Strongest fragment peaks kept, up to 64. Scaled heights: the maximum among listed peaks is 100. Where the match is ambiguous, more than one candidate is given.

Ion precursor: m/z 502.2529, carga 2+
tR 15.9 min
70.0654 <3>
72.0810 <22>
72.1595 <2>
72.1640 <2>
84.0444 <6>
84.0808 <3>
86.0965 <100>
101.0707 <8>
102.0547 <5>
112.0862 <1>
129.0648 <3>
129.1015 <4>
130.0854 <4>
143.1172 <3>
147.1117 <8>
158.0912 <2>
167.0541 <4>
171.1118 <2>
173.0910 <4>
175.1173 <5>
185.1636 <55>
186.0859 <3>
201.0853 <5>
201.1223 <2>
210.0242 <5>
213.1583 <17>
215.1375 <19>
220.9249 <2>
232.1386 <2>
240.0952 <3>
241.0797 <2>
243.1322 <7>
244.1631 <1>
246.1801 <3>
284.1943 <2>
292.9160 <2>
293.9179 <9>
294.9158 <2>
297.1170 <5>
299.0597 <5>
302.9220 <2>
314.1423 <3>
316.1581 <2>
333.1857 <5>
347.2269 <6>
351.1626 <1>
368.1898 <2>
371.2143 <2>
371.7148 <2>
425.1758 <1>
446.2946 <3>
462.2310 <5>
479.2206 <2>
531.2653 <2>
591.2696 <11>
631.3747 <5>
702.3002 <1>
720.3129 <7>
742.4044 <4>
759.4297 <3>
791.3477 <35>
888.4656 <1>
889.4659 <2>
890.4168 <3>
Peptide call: LVAEEETGR (high, 99%)
Modified residues: none
Chemical formula: C41H70N12O17
Calculated monoisotopic mass: 1002.4982 Da
Error: -6.9 ppm
Source protein: Mercuric reductase (merA, A0A0K2GIB4)
Protein positions: 482-490
Organism: Nitrospira moscoviensis
Neutral mass: 1002.491 Da
Residues whose order the peaks leave open: none
Assigned peaks: Imm-L/I = 86.0965, a2 = 185.1636, y7 = 791.3477, Imm-V = 72.0810, b2 = 213.1583, y5 = 591.2696, y6 = 720.3129, Imm-E-H2O = 84.0444, Imm-E = 102.0547, AE internal = 201.0853, y3 = 333.1857, y1 = 175.1173, y4 = 462.2310, AE-CO internal = 173.0910, y8 = 890.4168, VA-CO internal = 143.1172, b3 = 284.1943, y2 = 232.1386, VA internal = 171.1118, y1-NH3 = 158.0912, y3-NH3 = 316.1581, y6-H2O = 702.3002, Imm-R-NH3 = 112.0862

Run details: The sample analysed here came from Nitrospira moscoviensis. The sample: run type: fraction series; strain: M-1; genome: NZ_CP011801.1; material: cells; medium: NOB mineral salts medium with nitrite; setting: membrane bioreactor, steady state; extract: soluble protein fraction, high pH reversed-phase fractionated; fraction: high pH fraction 1. The proteins underwent trypsin digestion. The measurements were made on Q Exactive.